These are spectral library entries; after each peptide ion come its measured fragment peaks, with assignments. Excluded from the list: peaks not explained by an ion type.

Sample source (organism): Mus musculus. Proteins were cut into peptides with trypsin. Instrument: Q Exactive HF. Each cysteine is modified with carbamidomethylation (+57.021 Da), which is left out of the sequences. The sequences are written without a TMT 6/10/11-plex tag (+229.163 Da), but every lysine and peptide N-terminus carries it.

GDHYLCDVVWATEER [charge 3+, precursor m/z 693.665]
(133.043,55) Imm-C(cam)
(136.076,912) Imm-Y
(158.093,61) y1-NH3
(159.092,194) Imm-W
(175.119,230) y1
(230.170,337) whole tag
(270.142,265) b3^2+
(276.065,139) internal-CD
(287.135,61) y2-NH3
(304.161,194) y2
(351.674,305) b4^2+
(375.133,85) internal-CDV
(389.149,58) internal-LCD
(402.218,542) b2
(408.216,81) b5^2+
(511.283,175) a3
(534.252,54) y4
(539.278,1000) b3
(545.745,272) b7^2+
(605.289,156) y5
(674.346,123) a4
(702.341,218) b4
(791.368,251) y6
(815.425,65) b5
(890.436,141) y7
(989.504,59) y8
(1090.483,66) b7
(1264.562,58) y10
Chance of being right: 0.99

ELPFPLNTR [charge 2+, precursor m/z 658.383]
(120.081,78) Imm-F
(158.093,103) y1-NH3
(175.119,298) y1
(183.149,160) internal-LP-CO
(211.144,160) internal-LP
(216.098,79) internal-NT
(217.134,129) internal-PF-CO
(230.170,755) whole tag
(245.129,146) internal-PF
(259.140,58) y2-NH3
(276.167,67) y2
(325.187,193) internal-PLN
(331.218,456) a1
(359.213,1000) b1
(373.183,126) y3-NH3
(426.235,60) internal-PLNT
(444.302,162) a2
(472.297,500) b2
(569.350,159) b3
(583.320,193) y5-NH3
(600.347,215) y5
(688.424,187) a4
(716.418,525) b4
(747.415,58) y6
(827.441,77) y7-NH3
(844.468,445) y7
(957.552,252) y8
Chance of being right: 0.99

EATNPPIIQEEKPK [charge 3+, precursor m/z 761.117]
(230.170,1000) whole tag
(308.197,84) internal-PPI
(331.218,141) a1
(359.213,234) b1
(376.276,241) y1
(402.255,69) a2
(415.797,53) y3^2+
(421.281,63) internal-PPII
(430.250,182) b2
(455.318,57) y2-H2O
(473.329,468) y2
(503.303,56) a3
(513.287,60) b3-H2O
(531.298,198) b3
(617.346,123) a4
(627.330,70) b4-H2O
(628.312,52) b4-NH3
(645.341,838) b4
(665.411,51) y7^2+
(742.394,74) b5
(770.479,71) y9^2+
(819.006,147) y10^2+
(830.587,63) y3
(952.530,70) b7
(1216.731,62) y6
(1329.815,53) y7
Chance of being right: 0.99

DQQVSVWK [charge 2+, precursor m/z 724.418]
(159.092,54) Imm-W
(230.170,1000) whole tag
(345.197,164) b1
(376.276,332) y1
(445.261,69) a2
(473.256,77) b2
(562.356,133) y2
(573.320,104) a3
(601.315,191) b3
(672.388,41) a4
(700.383,96) b4
(748.455,75) y4
(769.404,61) b5-H2O
(787.415,110) b5
(868.471,39) b6-H2O
Chance of being right: 0.99

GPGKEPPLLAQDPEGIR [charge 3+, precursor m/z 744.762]
(158.092,63) y1-NH3
(175.119,202) y1
(211.144,48) internal-PL
(227.102,55) internal-EP
(230.170,588) whole tag
(284.124,109) internal-PEG
(287.191,94) b1
(345.224,225) y3
(399.765,85) b4^2+
(464.286,252) b5^2+
(512.813,177) b6^2+
(553.309,50) y5-H2O
(554.292,80) y5-NH3
(571.319,1000) y5
(617.881,167) b8^2+
(674.422,65) b9^2+
(798.523,45) b4
(831.485,47) b12^2+
(927.565,70) b5
(1305.714,76) y12
Chance of being right: 0.99